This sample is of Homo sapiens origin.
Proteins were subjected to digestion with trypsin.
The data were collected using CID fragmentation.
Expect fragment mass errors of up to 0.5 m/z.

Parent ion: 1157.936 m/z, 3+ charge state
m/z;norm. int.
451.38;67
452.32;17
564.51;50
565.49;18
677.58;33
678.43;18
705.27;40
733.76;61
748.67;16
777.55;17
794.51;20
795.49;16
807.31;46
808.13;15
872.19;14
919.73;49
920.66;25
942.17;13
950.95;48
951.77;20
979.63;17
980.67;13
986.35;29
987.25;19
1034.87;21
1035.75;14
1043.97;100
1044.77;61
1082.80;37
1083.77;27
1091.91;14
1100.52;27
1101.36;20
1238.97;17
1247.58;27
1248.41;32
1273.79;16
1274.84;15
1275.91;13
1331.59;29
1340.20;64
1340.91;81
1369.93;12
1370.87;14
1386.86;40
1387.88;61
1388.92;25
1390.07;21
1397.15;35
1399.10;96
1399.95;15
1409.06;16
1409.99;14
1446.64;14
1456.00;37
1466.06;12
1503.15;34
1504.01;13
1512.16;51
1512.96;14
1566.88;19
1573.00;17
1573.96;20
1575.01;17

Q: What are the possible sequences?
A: INNPELLGQYMIDAGTEFGPGTAYGNALIK(+304.21)
How sure: high

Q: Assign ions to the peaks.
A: 451.38: y1, 564.51: y2, 677.58: y3, 748.67: y4, 919.73: y6, 1082.80: y7, 1409.06: y11, 705.27: y11++, 1466.06: y12, 733.76: y12++, 807.31: y13++, 950.95: y16++, 986.35: y17++, 1043.97: y18++, 1247.58: y21++, 794.51: b7, 979.63: b9, 1273.79: b11, 1386.86: b12, 1573.00: b14, 777.55: b7-NH3, 1100.52: y19++ or b21-H2O++, 452.32: y1 iso1, 565.49: y2 iso1, 678.43: y3 iso1, 920.66: y6 iso1, 980.67: b9 iso1, 1083.77: y7 iso1, 1274.84: b11 iso1, 1409.99: y11 iso1, 1573.96: b14 iso1